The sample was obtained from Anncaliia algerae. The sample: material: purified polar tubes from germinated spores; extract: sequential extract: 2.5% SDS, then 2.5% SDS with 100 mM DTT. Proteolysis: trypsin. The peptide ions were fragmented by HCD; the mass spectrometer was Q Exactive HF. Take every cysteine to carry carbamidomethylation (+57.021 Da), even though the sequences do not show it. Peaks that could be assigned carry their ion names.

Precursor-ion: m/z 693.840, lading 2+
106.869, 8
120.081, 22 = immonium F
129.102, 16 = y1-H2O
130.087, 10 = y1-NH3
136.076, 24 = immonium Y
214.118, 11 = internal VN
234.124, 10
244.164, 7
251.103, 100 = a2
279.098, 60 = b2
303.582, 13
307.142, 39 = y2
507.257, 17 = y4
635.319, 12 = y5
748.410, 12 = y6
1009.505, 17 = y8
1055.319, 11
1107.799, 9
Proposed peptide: DYVNFLQTVCK
P(correct): 99%
Modified residues: only the fixed ones
Theoretical neutral mass: 1385.6649 Da
Backbone bonds with an ion: 6 of 10
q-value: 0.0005
Protein: Histone deacetylase (H312_01150, A0A059F2H3)
Protein's organism: Anncaliia algerae
Neutral mass: 1385.665 Da
Residues whose order the peaks leave open: D1-Y2, N4-F5, T8-V9, C10-K11